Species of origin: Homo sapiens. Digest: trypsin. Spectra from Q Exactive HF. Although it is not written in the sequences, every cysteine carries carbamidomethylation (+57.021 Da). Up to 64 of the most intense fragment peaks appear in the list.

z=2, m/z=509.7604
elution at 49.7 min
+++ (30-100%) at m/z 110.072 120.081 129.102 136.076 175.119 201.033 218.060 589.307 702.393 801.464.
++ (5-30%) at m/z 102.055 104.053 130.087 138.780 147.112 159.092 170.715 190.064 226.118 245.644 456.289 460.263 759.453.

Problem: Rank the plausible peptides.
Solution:
  GCVLEWVR (99%)

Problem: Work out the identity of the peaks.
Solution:
y1	175.119
y3	460.263
y4	589.307
y5	702.393
y6	801.464
b2	218.060
a2	190.064
Imm-E	102.055
Imm-W	159.092